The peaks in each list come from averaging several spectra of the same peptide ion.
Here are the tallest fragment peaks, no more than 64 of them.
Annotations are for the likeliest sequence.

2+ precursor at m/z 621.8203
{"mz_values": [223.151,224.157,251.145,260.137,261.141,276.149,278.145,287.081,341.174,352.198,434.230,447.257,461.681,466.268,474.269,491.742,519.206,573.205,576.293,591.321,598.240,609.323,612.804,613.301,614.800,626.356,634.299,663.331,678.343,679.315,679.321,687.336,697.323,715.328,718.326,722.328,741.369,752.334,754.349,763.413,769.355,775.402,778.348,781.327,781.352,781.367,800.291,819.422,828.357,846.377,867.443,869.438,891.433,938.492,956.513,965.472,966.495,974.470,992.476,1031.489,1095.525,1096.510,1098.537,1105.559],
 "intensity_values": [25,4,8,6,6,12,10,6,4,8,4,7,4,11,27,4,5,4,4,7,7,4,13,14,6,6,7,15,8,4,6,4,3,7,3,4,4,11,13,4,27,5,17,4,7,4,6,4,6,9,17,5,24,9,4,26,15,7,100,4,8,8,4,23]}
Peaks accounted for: {"y2": 278.145, "y4": 474.269, "y5": 634.299, "y7": 778.348, "y8": 891.433, "y9": 992.476, "y10": 1105.559, "b2": 251.145, "b3": 352.198, "b6": 609.323, "b7": 769.355, "b9": 965.472, "b10": 1096.510, "y2-H2O": 260.137, "y9-H2O": 974.470, "b6-H2O": 591.321, "a2": 223.151, "a7": 741.369, "precursor-H2O^2": 612.804, "precursor-NH3^2": 613.301, "a2+i": 224.157}
Candidate peptides: {"HITLGSC(cam)PVMK": "secure, 99%"}
Mods: carbamidomethylation on C7
Backbone bonds with an ion: 8 of 10
Residues the ladder does not order: G5-S6, P8-V9

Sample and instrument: Origin (species): Zea mays. Ions fragmented via CID.